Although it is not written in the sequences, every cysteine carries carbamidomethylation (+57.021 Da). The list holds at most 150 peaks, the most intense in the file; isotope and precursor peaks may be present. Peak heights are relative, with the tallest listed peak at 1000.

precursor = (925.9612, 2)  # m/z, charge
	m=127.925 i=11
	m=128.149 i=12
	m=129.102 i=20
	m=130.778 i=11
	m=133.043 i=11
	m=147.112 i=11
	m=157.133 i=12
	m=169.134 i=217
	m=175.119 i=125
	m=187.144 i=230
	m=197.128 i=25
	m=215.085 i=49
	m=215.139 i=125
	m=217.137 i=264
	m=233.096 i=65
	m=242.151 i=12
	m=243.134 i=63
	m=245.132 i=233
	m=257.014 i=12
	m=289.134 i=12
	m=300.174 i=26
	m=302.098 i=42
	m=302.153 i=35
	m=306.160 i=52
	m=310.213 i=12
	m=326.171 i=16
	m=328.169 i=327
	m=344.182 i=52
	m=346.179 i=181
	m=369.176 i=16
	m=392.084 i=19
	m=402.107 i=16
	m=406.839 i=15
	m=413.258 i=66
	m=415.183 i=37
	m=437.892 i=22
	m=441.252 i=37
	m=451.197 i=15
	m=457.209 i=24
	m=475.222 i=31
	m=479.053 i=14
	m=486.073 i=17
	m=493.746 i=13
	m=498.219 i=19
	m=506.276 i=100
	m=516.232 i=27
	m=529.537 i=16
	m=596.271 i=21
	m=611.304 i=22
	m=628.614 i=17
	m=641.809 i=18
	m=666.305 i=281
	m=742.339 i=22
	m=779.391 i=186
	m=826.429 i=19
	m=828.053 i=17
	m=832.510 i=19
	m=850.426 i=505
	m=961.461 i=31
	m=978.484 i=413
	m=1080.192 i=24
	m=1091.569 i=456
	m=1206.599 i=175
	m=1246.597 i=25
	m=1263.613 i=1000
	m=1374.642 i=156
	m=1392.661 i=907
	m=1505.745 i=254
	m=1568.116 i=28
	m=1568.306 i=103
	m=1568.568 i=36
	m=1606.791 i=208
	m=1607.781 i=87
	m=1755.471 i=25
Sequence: IMTIEGDLQAICSIMR [99%]
Mods: only the fixed ones; Calculated monoisotopic mass: 1849.9100 Da; Precursor mass error: -1.2 ppm; Share of listed intensity explained: 87%; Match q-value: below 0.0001; Neutral mass: 1849.908 Da; Order not fixed by the main ion series: I1-M2, S13-I14
Fragment annotation: y11 at 1263.61, y12 at 1392.66, y7 at 850.43, y9 at 1091.57, y8 at 978.48, b3-H2O at 328.17, y5 at 666.31, a2 at 217.14, y13 at 1505.75, b2 at 245.13, internal TI-CO at 187.14, y14 at 1606.79, y6 at 779.39, b3 at 346.18, y10 at 1206.60, y12-H2O at 1374.64, y1 at 175.12, internal TI at 215.14, y4 at 506.28, y14 M+1 at 1607.78, internal MT at 233.10, internal IE at 243.13, internal TIE at 344.18, y2 at 306.16, internal MT-H2O at 215.09, internal EGD at 302.10, b4-H2O at 441.25, internal IEGD at 415.18, internal MTIE at 475.22, y8-NH3 at 961.46, y11-NH3 at 1246.60, internal TI-H2O at 197.13, b7-H2O at 742.34, internal TIE-H2O at 326.17, internal LQ at 242.15, y2-NH3 at 289.13, immonium C(cam) at 133.04

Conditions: Species sampled: Schistosoma mansoni. Sample details: material: esophageal fragment; time: adult, 45 days after mouse infection. Peptides were produced with trypsin as the protease.